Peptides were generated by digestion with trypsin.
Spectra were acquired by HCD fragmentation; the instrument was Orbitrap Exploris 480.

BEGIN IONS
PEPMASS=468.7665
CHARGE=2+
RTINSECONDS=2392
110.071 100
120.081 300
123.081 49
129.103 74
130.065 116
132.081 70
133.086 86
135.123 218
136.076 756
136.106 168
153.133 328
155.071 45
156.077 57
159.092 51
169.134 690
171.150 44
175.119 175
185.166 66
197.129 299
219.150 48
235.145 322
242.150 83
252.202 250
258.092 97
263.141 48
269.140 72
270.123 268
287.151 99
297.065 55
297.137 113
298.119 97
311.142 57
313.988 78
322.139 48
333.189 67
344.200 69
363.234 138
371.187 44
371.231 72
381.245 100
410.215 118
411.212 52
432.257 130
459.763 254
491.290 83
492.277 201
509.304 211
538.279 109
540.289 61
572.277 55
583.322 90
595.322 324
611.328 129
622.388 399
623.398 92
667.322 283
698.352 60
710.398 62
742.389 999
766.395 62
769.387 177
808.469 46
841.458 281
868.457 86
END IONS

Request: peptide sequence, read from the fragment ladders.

The 2+ precursor ion, m/z 468.7665, has neutral mass 935.518 Da.

y series, reading in from the C-terminus, initial value water plus a proton (19.018):
y1 153.133: +134.115 = K(+6.02)
y2 252.202: +99.069 = V
y3 381.245: +129.043 = E
y4 509.304: +128.059 = Q
y5 622.388: +113.084 = L/I
y6 808.469: +186.081 = W
MH+ - last y ion: 128.06 = Q

The peptide matched here is QWLQEVK(+6); its mass is calculated as 935.517 Da. Note that the steps do not separate L from I.

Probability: 99%
Annotation:
135.123,y1-H2O+
136.106,y1-NH3+
153.133,y1+
159.092,imm. W
252.202,y2+
287.151,a2+
297.137,b2-H2O+
298.119,b2-NH3+
363.234,y3-H2O+
381.245,y3+
410.215,b3-H2O+
459.763,precursor-H2O++
491.290,y4-H2O+
492.277,y4-NH3+
509.304,y4+
538.279,b4-H2O+
622.388,y5+
667.322,b5-H2O+
766.395,b6-H2O+
808.469,y6+